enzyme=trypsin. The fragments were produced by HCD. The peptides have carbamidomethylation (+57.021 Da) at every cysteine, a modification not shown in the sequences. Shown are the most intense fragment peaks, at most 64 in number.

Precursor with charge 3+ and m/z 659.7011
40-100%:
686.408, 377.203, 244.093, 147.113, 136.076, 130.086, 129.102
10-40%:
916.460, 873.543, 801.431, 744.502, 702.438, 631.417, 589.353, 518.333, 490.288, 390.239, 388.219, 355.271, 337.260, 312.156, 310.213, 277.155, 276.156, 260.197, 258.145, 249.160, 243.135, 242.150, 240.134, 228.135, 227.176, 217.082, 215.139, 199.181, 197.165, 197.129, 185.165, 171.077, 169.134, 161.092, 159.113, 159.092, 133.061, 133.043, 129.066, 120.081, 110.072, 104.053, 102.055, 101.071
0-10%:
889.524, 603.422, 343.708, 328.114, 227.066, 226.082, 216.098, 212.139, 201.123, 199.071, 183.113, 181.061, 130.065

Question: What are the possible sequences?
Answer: KLLYLLESTDDPVITEK
Estimated confidence: firm, 99%

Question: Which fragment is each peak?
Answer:
y1-H2O	129.10
imm. Y	136.08
y1	147.11
y6	686.41
y1-NH3	130.09
y3	377.20
y4	490.29
internal PV	197.13
b5	631.42
imm. E	102.06
internal LY-CO	249.16
internal LY	277.16
b3-H2O++	169.13
internal LLY	390.24
y2-H2O	258.15
y2	276.16
b6	744.50
b4	518.33
y5	589.35
y8	916.46
internal IT	215.14
internal LL-CO	199.18
b3	355.27
internal DPV	312.16
internal LL	227.18
internal ES	217.08
internal PVI	310.21
y7	801.43
b3-H2O	337.26
internal LE	243.14
b7	873.54
y6++	343.71
internal ES-H2O	199.07
a5	603.42
internal DDP	328.11

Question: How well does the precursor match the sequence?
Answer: The deviation from the calculated m/z of 659.6979 is +4.9 ppm.